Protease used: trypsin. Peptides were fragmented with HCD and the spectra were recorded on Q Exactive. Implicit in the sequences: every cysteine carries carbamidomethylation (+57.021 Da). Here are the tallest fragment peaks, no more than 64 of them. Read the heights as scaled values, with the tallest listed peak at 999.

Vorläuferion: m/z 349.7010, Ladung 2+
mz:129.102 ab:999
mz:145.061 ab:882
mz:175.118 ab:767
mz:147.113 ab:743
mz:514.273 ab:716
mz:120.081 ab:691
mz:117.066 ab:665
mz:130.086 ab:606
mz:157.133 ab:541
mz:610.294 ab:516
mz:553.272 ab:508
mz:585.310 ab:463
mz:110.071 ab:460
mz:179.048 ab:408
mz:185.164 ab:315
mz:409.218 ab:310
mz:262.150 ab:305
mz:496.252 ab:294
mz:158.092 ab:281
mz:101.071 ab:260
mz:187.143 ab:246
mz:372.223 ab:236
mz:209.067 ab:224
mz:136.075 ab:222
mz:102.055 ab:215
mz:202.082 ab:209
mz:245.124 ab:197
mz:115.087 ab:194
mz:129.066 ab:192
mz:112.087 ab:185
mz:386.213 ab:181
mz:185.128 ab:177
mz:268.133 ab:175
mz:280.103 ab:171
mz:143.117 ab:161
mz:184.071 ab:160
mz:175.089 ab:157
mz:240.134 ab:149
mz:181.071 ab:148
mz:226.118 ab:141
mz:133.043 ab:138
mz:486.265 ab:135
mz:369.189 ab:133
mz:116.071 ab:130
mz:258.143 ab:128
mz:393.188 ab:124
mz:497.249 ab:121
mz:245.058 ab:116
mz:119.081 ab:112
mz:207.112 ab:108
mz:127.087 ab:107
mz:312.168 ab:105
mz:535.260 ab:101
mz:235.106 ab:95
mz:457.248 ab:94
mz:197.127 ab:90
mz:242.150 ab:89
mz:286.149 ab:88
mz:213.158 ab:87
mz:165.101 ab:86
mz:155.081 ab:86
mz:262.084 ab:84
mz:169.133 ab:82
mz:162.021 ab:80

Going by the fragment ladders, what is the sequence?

The precursor's neutral mass is 697.387 Da, given m/z 349.7010 and charge 2+.

y series, read from the C-terminus, starting from water plus a proton (19.018):
y1 175.118: +156.100 = R
y? 386.213: +211.095 = a gap (could be N + P, in either order)
y? 457.248: +71.035 = A
y? 514.273: +57.025 = G
y? 585.310: +71.037 = A
Intact peptide (MH+) less the final y ion: 113.08 = L/I

b series, read from the N-terminus, starting from a proton (1.007):
b2 185.128: +184.121 = a gap (could be A + L/I, in either order)
b3 242.150: +57.022 = G

These steps get as far as LAGA[211.095]R, leaving the gaps open. L is written for L/I.

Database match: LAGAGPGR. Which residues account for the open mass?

- GPG: calculated 211.096, observed 211.095
Total: 697.387 Da calculated, 697.387 Da from the precursor.

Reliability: 90%
Also possible: LAGPGQR 5%
Marked peaks under the best match:
Imm-R-NH3	112.09
a2	157.13
y1-NH3	158.09
y1	175.12
b2	185.13
int(AGP)	226.12
b3	242.15
y3-NH3	312.17
y4-NH3	369.19
y4	386.21
y5	457.25
y6-NH3	497.25
y6	514.27
y7	585.31